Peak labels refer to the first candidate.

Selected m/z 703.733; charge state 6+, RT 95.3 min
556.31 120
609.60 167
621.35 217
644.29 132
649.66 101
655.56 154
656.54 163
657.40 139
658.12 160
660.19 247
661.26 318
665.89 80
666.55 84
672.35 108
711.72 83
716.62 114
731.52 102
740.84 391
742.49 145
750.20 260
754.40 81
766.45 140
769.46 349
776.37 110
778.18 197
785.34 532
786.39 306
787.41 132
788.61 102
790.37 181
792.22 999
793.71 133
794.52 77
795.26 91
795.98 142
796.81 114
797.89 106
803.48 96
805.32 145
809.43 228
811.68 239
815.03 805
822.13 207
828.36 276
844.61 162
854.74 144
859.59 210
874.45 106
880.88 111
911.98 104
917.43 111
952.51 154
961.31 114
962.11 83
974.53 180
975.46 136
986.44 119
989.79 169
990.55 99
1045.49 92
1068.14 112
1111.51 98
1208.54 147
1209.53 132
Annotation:
  716.62 y6
  803.48 y7
  917.43 y8
  974.53 y9
  1111.51 y10
  740.84 y14++
  672.35 b6
  785.34 b7
  1045.49 b9
  1208.54 b10
  556.31 b5-NH3 or y10++
  786.39 b7 isotope
  975.46 y9 isotope
  1209.53 b10 isotope
ID: DTAERVLPYYKSTIVPHILKGEKVLIAAHGNSLRALIM
Probability correct: 90%
Backbone bonds with an ion: 10 of 37
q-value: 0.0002

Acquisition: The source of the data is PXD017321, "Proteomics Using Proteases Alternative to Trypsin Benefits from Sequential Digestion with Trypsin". Organism(s): Schizosaccharomyces pombe OY26. The study compares proteases alternative to trypsin (elastase, AspN, GluC, chymotrypsin, proteinase K), alone or in sequential digestion with trypsin, for protein identification and sequence coverage in fission yeast whole cell lysates. The runs deposited here are replicate digests of one lysate with AspN or GluC. Experimental condition: strain: oy26; material: whole cell lysate; extract: in-gel digest with AspN. Digestion of the proteins employed Asp-N. How were the spectra acquired? On LTQ Orbitrap Elite, using CID. Low-resolution MS/MS; allow 0.5 m/z on fragment masses.